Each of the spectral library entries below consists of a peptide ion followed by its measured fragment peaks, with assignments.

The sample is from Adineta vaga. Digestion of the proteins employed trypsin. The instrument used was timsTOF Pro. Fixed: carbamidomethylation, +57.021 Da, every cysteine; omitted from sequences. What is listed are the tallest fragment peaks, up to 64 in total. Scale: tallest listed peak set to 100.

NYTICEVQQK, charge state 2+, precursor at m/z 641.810
m/z: 233.092 intensity: 5
m/z: 250.119 intensity: 17 id: a2
m/z: 261.088 intensity: 9 id: b2-NH3
m/z: 278.115 intensity: 18 id: b2
m/z: 357.251 intensity: 10
m/z: 361.154 intensity: 35 id: b3-H2O
m/z: 379.162 intensity: 9 id: b3
m/z: 385.219 intensity: 7 id: y3-H2O
m/z: 386.205 intensity: 15 id: y3-NH3
m/z: 403.231 intensity: 6 id: y3
m/z: 417.156 intensity: 5
m/z: 474.233 intensity: 9 id: b4-H2O
m/z: 502.235 intensity: 9 id: internal-ICEV
m/z: 502.300 intensity: 19 id: y4
m/z: 504.214 intensity: 5 id: internal-TICE
m/z: 512.280 intensity: 6
m/z: 517.209 intensity: 8 id: internal-CEVQ
m/z: 528.263 intensity: 5
m/z: 575.778 intensity: 6 id: y9-H2O++
m/z: 585.281 intensity: 9
m/z: 589.785 intensity: 7
m/z: 603.283 intensity: 8
m/z: 618.315 intensity: 6
m/z: 623.812 intensity: 5
m/z: 624.294 intensity: 8
m/z: 630.296 intensity: 9
m/z: 631.339 intensity: 32 id: y5
m/z: 631.358 intensity: 5
m/z: 632.806 intensity: 9 id: parent-H2O++
m/z: 633.304 intensity: 15
m/z: 633.788 intensity: 5
m/z: 633.835 intensity: 6
m/z: 645.265 intensity: 8
m/z: 690.380 intensity: 6
m/z: 726.457 intensity: 6
m/z: 745.427 intensity: 7
m/z: 773.356 intensity: 18 id: y6-H2O
m/z: 774.356 intensity: 20
m/z: 791.362 intensity: 6
m/z: 791.373 intensity: 100 id: y6
m/z: 793.366 intensity: 12
m/z: 797.487 intensity: 9
m/z: 814.383 intensity: 5
m/z: 815.430 intensity: 6
m/z: 868.532 intensity: 9
m/z: 887.435 intensity: 7 id: y7-NH3
m/z: 904.452 intensity: 61 id: y7
m/z: 942.489 intensity: 13
m/z: 987.480 intensity: 8
m/z: 996.582 intensity: 9
m/z: 1005.505 intensity: 83 id: y8
m/z: 1039.542 intensity: 16
m/z: 1039.545 intensity: 53
m/z: 1150.551 intensity: 11 id: y9-H2O
m/z: 1169.560 intensity: 10
m/z: 1178.551 intensity: 18
m/z: 1237.628 intensity: 11
m/z: 1266.629 intensity: 12
m/z: 1281.614 intensity: 36
m/z: 1282.663 intensity: 7
m/z: 1283.722 intensity: 17
m/z: 2314.252 intensity: 5
m/z: 3843.147 intensity: 6
m/z: 5000.000 intensity: 18
Estimated confidence: confident, 99%

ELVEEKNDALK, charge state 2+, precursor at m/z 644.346
m/z: 215.139 intensity: 2 id: a2
m/z: 243.133 intensity: 4 id: b2
m/z: 243.162 intensity: 2
m/z: 324.189 intensity: 4 id: b3-H2O
m/z: 331.236 intensity: 1 id: y3
m/z: 342.200 intensity: 2 id: b3
m/z: 409.227 intensity: 1 id: y7++
m/z: 446.257 intensity: 2 id: y4
m/z: 471.250 intensity: 2 id: b4
m/z: 523.281 intensity: 17 id: y9++
m/z: 542.291 intensity: 5 id: y5-H2O
m/z: 560.303 intensity: 7 id: y5
m/z: 568.213 intensity: 5
m/z: 582.272 intensity: 2 id: b5-H2O
m/z: 601.284 intensity: 1
m/z: 613.825 intensity: 2
m/z: 616.259 intensity: 3
m/z: 619.322 intensity: 1
m/z: 653.318 intensity: 2
m/z: 656.310 intensity: 3
m/z: 671.341 intensity: 3
m/z: 674.307 intensity: 3
m/z: 687.292 intensity: 2
m/z: 688.400 intensity: 11 id: y6
m/z: 690.402 intensity: 2
m/z: 729.349 intensity: 1
m/z: 757.360 intensity: 1
m/z: 765.342 intensity: 1
m/z: 786.365 intensity: 3
m/z: 799.433 intensity: 2 id: y7-H2O
m/z: 800.382 intensity: 2
m/z: 811.369 intensity: 3
m/z: 817.443 intensity: 19 id: y7
m/z: 841.426 intensity: 2
m/z: 858.410 intensity: 4
m/z: 886.456 intensity: 2
m/z: 899.447 intensity: 2
m/z: 922.415 intensity: 2
m/z: 928.478 intensity: 7 id: y8-H2O
m/z: 939.445 intensity: 5 id: b8-H2O
m/z: 946.485 intensity: 39 id: y8
m/z: 957.451 intensity: 4 id: b8
m/z: 973.427 intensity: 3
m/z: 973.435 intensity: 9
m/z: 991.500 intensity: 1
m/z: 1010.471 intensity: 2 id: b9-H2O
m/z: 1027.483 intensity: 7
m/z: 1044.379 intensity: 8
m/z: 1045.554 intensity: 17 id: y9
m/z: 1141.510 intensity: 1
m/z: 1141.564 intensity: 3 id: b10
m/z: 1157.571 intensity: 2
m/z: 1158.639 intensity: 9 id: y10
m/z: 1159.559 intensity: 2
m/z: 1221.583 intensity: 2
m/z: 1242.668 intensity: 2
m/z: 1251.656 intensity: 4
m/z: 1268.596 intensity: 7
m/z: 1269.672 intensity: 36
m/z: 1287.548 intensity: 9
m/z: 1287.615 intensity: 16
m/z: 1287.681 intensity: 100 id: parent
m/z: 1429.641 intensity: 2
m/z: 5000.000 intensity: 3
Estimated confidence: confident, 99%

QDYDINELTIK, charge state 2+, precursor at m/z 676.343
m/z: 226.082 intensity: 2 id: b2-H2O
m/z: 244.094 intensity: 5 id: b2
m/z: 279.099 intensity: 4 id: internal-DY
m/z: 361.246 intensity: 12 id: y3
m/z: 362.135 intensity: 5
m/z: 390.131 intensity: 7 id: b3-NH3
m/z: 407.158 intensity: 4 id: b3
m/z: 440.214 intensity: 4
m/z: 441.141 intensity: 4
m/z: 458.224 intensity: 3 id: internal-NELT
m/z: 459.150 intensity: 10
m/z: 472.206 intensity: 3 id: internal-DINE
m/z: 474.330 intensity: 11 id: y4
m/z: 504.158 intensity: 29
m/z: 505.179 intensity: 3
m/z: 522.186 intensity: 5 id: b4
m/z: 553.300 intensity: 5
m/z: 562.289 intensity: 2
m/z: 571.309 intensity: 2
m/z: 572.237 intensity: 3
m/z: 590.248 intensity: 7
m/z: 603.373 intensity: 15 id: y5
m/z: 607.275 intensity: 2 id: a5
m/z: 617.260 intensity: 3 id: b5-H2O
m/z: 618.240 intensity: 6 id: b5-NH3
m/z: 635.268 intensity: 3 id: b5
m/z: 659.323 intensity: 3
m/z: 699.396 intensity: 8
m/z: 714.266 intensity: 3
m/z: 717.415 intensity: 64 id: y6
m/z: 727.386 intensity: 9
m/z: 731.304 intensity: 5 id: b6-H2O
m/z: 732.278 intensity: 2 id: b6-NH3
m/z: 750.402 intensity: 3
m/z: 797.418 intensity: 3
m/z: 807.438 intensity: 2
m/z: 812.470 intensity: 3
m/z: 830.500 intensity: 27 id: y7
m/z: 831.372 intensity: 3
m/z: 840.472 intensity: 6
m/z: 860.334 intensity: 15
m/z: 879.443 intensity: 2
m/z: 898.511 intensity: 3
m/z: 910.491 intensity: 3
m/z: 927.514 intensity: 2 id: y8-H2O
m/z: 928.497 intensity: 2 id: y8-NH3
m/z: 945.525 intensity: 33 id: y8
m/z: 973.427 intensity: 3 id: b8-H2O
m/z: 994.469 intensity: 4
m/z: 1056.455 intensity: 6
m/z: 1074.477 intensity: 10 id: b9-H2O
m/z: 1076.589 intensity: 2
m/z: 1108.588 intensity: 19 id: y9
m/z: 1123.562 intensity: 4
m/z: 1223.619 intensity: 8 id: y10
m/z: 1236.594 intensity: 3
m/z: 1316.658 intensity: 6
m/z: 1333.665 intensity: 100
m/z: 1335.777 intensity: 3
m/z: 1350.675 intensity: 13
m/z: 1350.777 intensity: 3
m/z: 1352.708 intensity: 9
m/z: 1353.801 intensity: 10
m/z: 5000.000 intensity: 4
Estimated confidence: confident, 99%